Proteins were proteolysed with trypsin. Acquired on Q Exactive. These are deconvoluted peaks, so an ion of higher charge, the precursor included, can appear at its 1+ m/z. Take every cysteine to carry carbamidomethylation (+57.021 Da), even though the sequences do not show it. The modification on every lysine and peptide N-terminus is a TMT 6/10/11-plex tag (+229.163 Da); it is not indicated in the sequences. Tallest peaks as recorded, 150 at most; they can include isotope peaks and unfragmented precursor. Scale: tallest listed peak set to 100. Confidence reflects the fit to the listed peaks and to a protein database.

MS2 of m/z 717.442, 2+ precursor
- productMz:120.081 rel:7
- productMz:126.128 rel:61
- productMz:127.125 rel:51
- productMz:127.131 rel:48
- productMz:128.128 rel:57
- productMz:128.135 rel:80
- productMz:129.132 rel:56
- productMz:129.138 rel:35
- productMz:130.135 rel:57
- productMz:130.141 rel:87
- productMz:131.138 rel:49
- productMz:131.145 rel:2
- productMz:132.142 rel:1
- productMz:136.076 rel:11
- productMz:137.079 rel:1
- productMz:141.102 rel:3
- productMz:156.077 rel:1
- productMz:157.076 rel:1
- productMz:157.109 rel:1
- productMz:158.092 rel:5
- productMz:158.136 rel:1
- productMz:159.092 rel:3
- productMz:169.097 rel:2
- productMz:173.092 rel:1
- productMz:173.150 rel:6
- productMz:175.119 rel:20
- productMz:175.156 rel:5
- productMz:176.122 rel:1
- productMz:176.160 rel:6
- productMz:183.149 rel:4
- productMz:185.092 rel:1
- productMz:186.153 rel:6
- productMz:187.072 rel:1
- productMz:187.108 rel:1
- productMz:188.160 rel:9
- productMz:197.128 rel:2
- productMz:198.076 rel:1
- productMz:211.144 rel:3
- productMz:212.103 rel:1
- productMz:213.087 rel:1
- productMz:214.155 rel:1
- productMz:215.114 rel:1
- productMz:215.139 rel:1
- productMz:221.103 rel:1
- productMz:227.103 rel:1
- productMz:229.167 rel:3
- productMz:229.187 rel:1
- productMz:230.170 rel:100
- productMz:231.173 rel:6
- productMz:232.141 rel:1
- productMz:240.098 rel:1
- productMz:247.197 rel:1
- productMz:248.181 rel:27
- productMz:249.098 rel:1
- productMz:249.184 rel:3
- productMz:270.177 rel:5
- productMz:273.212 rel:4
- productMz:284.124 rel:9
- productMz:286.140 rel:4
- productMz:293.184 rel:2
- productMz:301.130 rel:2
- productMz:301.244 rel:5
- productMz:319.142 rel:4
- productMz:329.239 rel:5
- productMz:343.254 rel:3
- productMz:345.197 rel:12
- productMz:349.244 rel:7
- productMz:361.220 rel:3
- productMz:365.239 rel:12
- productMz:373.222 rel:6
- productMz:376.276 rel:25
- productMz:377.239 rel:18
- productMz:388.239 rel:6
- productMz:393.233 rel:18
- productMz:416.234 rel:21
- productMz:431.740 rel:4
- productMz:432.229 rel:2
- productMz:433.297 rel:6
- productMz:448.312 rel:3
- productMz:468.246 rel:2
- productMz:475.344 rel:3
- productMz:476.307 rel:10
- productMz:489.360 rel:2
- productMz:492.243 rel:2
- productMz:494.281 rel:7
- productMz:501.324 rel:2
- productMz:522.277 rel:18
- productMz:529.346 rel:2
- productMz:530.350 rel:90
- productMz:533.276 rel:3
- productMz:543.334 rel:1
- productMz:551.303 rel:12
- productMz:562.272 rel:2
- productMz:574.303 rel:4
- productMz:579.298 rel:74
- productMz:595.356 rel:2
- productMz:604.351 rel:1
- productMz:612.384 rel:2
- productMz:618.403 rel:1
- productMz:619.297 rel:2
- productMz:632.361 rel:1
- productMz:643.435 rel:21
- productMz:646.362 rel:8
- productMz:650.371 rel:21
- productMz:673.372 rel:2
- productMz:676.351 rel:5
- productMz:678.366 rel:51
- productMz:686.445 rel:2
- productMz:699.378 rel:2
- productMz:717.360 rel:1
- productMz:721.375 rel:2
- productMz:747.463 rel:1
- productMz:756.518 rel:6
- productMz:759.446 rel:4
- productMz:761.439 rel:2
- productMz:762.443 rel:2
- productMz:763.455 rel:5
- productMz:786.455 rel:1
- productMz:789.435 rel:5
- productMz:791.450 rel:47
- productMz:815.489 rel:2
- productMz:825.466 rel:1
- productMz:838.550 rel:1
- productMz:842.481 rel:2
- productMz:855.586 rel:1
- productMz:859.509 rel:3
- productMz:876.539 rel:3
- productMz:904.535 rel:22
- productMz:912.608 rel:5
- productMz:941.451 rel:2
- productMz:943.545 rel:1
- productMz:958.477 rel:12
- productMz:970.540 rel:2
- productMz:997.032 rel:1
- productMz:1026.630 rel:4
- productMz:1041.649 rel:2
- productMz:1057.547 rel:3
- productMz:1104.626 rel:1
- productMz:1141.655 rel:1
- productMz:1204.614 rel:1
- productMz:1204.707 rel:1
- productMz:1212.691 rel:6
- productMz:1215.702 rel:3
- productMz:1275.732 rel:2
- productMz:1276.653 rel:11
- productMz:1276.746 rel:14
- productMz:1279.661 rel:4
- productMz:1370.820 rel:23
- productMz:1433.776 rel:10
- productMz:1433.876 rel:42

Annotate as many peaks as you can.
y1+ +K (376.276), y2+ +G (433.297), y3+ +P (530.350), y4+ +L (643.435), y5+ +I (756.518), y6+ +V (855.586), y7+ +G (912.608), y8+ +E (1041.649), b1+ +Y (393.233), b2+ +E (522.277), b3+ +G (579.298), b4+ +V (678.366), b5+ +I (791.450), b6+ +L (904.535), a1+ (365.239), a2+ (494.281), a3+ (551.303), a4+ (650.371), a5+ (763.455), a6+ (876.539), parent+ (1433.876), internal-LP-CO (183.149), internal-EG (187.072), internal-LP (211.144), internal-EGV (286.140), Imm-Y (136.076), intact tag (230.170), tag reporter (126.128), tag reporter (127.125), tag reporter (127.131), tag reporter (128.128), tag reporter (128.135), tag reporter (129.132), tag reporter (129.138), tag reporter (130.135), tag reporter (130.141), tag reporter (131.138), tag reporter (131.145), tag reporter iso1 (132.142), Imm-Y iso1 (137.079), intact tag iso1 (231.173)

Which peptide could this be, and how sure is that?
YEGVILPGK (confident, 99%)

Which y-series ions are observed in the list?
y1, y2, y3, y4, y5, y6, y7 and y8.

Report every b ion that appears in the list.
b1, b2, b3, b4, b5 and b6.

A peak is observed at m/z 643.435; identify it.
m/z 643.435 = y4+; the last 4 residues (LPGK), charge 1+.

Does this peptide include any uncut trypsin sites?
No missed sites.